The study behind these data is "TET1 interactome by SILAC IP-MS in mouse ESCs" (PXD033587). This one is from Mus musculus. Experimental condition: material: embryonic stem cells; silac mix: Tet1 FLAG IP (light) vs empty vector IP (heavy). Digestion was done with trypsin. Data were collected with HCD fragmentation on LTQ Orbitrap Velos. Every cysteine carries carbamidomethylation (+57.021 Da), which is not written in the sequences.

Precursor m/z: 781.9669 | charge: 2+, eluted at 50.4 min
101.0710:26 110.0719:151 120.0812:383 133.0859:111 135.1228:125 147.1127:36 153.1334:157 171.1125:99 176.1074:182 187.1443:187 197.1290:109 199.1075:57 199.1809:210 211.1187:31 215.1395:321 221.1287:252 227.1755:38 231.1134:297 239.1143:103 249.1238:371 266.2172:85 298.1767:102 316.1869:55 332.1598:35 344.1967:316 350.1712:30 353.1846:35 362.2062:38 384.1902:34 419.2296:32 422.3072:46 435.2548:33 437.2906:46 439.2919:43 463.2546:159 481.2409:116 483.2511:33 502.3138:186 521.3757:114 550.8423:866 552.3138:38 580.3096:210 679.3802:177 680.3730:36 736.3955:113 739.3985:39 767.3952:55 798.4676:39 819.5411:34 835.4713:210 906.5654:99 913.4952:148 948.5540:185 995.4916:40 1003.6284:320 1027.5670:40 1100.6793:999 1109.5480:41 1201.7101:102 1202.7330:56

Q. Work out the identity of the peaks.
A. y(1) +K(+6.02) at 153.13, y(2) +L at 266.22, y(4) +GV at 422.31, y(5) +V at 521.38, y(8) +AQV at 819.54, y(9) +S at 906.57, y(10) +P at 1003.63, y(10)^2+ at 502.31, y(11) +P at 1100.68, y(11)^2+ at 550.84, b(2) +FT at 249.12, b(3) +I at 362.21, b(4) +T at 463.25, y(1)-H2O at 135.12, b(2)-H2O at 231.11, b(3)-H2O at 344.20, a(2) at 221.13, int(TP-CO) at 171.11, int(TI-CO) at 187.14, int(TI-H2O) at 197.13, int(TP) at 199.11, int(TI) at 215.14, int(TIT-H2O) at 298.18, int(TIT) at 316.19, int(PPSA) at 353.18, int(PSAQ) at 384.19, int(PPSAQ) at 481.24, int(PPSAQV) at 580.31, imm Q at 101.07, imm F at 120.08

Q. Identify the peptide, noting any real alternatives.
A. FTITPPSAQVVGVLK(+6.02)
ID confidence: 0.99